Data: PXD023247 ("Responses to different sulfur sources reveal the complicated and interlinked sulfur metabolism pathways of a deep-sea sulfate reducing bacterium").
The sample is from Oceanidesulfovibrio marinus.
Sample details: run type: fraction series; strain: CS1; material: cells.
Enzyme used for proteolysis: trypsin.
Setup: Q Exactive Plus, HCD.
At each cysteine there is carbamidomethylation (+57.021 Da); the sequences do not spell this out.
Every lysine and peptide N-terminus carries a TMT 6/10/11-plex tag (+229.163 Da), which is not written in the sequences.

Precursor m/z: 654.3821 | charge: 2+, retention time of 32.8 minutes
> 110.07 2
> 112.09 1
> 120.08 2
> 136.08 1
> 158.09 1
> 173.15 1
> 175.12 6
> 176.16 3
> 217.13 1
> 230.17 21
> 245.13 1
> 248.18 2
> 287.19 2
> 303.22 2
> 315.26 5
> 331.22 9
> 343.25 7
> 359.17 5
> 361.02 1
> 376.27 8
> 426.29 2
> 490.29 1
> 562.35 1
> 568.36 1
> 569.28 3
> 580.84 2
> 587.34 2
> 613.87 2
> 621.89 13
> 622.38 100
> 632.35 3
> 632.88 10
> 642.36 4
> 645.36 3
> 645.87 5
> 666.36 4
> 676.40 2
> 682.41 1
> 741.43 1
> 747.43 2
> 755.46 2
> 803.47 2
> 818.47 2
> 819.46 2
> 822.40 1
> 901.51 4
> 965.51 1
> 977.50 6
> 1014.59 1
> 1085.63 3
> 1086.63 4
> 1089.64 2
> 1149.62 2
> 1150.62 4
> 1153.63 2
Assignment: LM(+15.99)AANWK 90%
Precursor error: +1.8 ppm
Species: Oceanidesulfovibrio marinus
Observed mass: 1306.750 Da
Peak assignments: cleaved tag at 230.17; a1 at 315.26; b1 at 343.25; y1 at 376.27; b2-CH4SO at 426.29; b2 at 490.29; y2 at 562.35; b4-CH4SO at 568.36; prec-CH4SO++ at 622.38; prec-NH3++ at 645.87; y3 at 676.40; b5-CH4SO at 682.41; y4 at 747.43; y5 at 818.47; y6-CH4SO at 901.51; y6 at 965.51
Likely co-fragmented peptide: TPVDVFSGTR, 2+, precursor 654.36. Ions: y1 at 175.12; b4 at 642.36; y6 at 666.36; b5 at 741.43; y9 at 977.50